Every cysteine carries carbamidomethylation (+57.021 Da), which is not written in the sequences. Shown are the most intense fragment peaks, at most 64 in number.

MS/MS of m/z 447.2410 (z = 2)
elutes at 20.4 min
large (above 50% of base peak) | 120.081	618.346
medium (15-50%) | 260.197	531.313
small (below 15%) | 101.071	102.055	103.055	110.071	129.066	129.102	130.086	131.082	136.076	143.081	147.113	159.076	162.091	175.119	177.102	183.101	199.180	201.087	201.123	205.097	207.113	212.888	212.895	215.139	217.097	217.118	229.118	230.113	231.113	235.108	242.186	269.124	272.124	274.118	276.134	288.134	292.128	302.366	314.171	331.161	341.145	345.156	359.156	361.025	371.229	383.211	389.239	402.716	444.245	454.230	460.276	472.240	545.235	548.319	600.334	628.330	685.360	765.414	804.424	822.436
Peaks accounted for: y1 (147.113), y2 (260.197), y3 (389.239), y4 (460.276), y5 (531.313), y6 (618.346), y7 (765.414), y7²⁺ (383.211), y8 (822.436), b2 (129.066), b3 (276.134), y1-H2O (129.102), y1-NH3 (130.086), y2-H2O (242.186), y3-H2O (371.229), y6-H2O (600.334), y8-H2O (804.424), y8-H2O²⁺ (402.716), b4-H2O (345.156), a2 (101.071), int. SA-CO (131.082), int. AA (143.081), int. SA (159.076), int. GF-CO (177.102), int. AE (201.087), int. GF (205.097), int. FS-CO (207.113), int. FS-H2O (217.097), int. SAA (230.113), int. FS (235.108), int. AAE (272.124), int. GFS-H2O (274.118), int. GFS (292.128), int. AEL (314.171), int. SAAE (359.156), imm E (102.055), imm F (120.081)
Leading candidate: AGFSAAELK
Conf.: near certain
Monoisotopic mass: 892.4654 Da | Error: +2.3 ppm | Matched intensity: 87% | Bond coverage: 8 of 8 | Precursor neutral mass: 892.467 Da | Residues the ladder does not order: none

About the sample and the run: The material is from Legionella pneumophila. Digestion: trypsin. Instrument = Q Exactive; fragmentation = HCD.